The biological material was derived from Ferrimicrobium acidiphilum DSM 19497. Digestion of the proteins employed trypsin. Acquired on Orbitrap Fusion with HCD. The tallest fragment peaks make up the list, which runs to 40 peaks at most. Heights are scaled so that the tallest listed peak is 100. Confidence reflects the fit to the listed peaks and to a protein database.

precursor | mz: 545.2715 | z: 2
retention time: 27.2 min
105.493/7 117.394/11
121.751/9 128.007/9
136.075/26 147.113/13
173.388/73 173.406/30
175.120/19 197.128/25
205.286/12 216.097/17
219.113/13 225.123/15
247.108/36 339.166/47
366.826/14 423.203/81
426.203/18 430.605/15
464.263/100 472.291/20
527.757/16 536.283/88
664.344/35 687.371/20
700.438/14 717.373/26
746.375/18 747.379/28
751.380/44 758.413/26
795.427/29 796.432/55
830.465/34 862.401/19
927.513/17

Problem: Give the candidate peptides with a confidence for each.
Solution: [-17.0265]-QINSQLTM[+15.9949]R
Match confidence: high

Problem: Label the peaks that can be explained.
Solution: y1 = 175.120, a2 = 197.128, b2 = 225.123, b3 = 339.166, y3 = 423.203, b4 = 426.203, y4-CH4SO = 472.291, y4 = 536.283, y5 = 664.344, y6 = 751.380

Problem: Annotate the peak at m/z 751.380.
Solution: For m/z 751.380, the assignment is y6: the last 6 residues (SQLTMR), charge 1+.

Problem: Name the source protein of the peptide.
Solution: Protein translocase subunit SecY (secY, A0A0D8FYR4), residues 416 to 424.